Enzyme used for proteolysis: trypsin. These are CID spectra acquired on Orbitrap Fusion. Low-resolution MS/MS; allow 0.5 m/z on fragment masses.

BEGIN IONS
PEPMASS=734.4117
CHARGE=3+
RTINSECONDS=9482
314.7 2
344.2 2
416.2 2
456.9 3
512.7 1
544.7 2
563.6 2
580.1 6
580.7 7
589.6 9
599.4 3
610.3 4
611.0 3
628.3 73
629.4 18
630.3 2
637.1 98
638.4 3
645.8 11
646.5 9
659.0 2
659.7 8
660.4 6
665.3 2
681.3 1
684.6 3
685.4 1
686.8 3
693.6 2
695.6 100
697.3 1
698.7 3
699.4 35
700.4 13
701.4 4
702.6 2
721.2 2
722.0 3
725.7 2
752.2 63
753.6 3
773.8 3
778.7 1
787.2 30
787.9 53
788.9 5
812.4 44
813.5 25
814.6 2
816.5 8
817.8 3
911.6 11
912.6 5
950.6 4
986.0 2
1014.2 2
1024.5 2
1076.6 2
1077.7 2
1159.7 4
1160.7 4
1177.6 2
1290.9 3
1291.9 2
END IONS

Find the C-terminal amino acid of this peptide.
Arginine, written R.

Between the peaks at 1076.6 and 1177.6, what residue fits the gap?
Gap: 101.0 | Match: threonine (T) | Residue mass: 101.0

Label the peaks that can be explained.
y11++: 563.6
b8++: 589.6
y6-H2O: 610.3
y6: 628.3
y6 13C: 629.4
b9-H2O++: 637.1
b9++: 645.8
b10++: 695.6
y7: 699.4
y7 13C: 700.4
b11++: 752.2
b12++: 787.9
y8: 812.4
y8 13C: 813.5
b5: 816.5
y9: 911.6
y9 13C: 912.6
b7: 1076.6
b7 13C: 1077.7
b8: 1177.6

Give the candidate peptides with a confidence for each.
(tmt)-PQVFDPYTLVIAPDLAGR
Posterior probability: 99%